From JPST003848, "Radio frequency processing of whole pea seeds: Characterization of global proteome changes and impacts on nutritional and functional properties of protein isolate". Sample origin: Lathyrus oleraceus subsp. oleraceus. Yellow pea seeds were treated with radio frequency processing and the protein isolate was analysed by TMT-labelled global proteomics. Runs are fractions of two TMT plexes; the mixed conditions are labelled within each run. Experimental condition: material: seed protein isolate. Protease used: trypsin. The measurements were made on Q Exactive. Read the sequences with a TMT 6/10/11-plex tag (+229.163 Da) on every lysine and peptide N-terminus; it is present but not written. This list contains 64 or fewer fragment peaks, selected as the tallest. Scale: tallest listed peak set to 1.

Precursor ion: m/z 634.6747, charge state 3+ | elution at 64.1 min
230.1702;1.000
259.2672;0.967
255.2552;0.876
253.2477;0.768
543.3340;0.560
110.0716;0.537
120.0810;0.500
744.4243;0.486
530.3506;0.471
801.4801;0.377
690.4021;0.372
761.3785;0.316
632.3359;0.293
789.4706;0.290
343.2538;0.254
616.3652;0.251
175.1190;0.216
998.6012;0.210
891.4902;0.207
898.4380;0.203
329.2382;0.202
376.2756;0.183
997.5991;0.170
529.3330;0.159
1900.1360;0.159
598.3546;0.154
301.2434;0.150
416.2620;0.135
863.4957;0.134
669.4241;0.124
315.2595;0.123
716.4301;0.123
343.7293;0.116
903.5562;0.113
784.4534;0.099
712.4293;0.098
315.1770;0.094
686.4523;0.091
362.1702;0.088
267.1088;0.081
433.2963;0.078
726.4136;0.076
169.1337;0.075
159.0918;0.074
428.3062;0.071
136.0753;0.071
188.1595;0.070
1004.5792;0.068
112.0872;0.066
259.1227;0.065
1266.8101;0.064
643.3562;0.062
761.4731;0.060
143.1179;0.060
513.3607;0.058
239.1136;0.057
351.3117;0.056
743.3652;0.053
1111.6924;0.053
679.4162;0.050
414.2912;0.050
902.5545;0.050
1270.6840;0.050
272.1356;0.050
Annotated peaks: imm H = 110.07, imm R-NH3 = 112.09, imm F = 120.08, imm W = 159.09, y1 = 175.12, whole tag = 230.17, a1 = 315.26, b1 = 343.25, y4 = 416.26, b2 = 529.33, b3-H2O = 598.35, b3 = 616.37, y6 = 632.34, a4 = 716.43, b4-H2O = 726.41, y7-H2O = 743.37, b4 = 744.42, y7 = 761.38, a5 = 863.50, b5 = 891.49, y8 = 898.44, b6 = 1004.58, b8 = 1270.68
Possible identities:
#1 IWSQFLHESEAGLR, 99%
PTMs: only the fixed ones | Elemental formula: C84[13C]4H133N22[15N]O24 | Theoretical neutral mass: 1900.9998 Da | Share of listed intensity explained: 41% | Cleavages seen: 10 of 13 | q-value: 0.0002 | Protein: Aminopeptidase (KIW84_051242, A0A9D4WJM1) | Species: Pisum sativum | Measured neutral mass: 1901.002 Da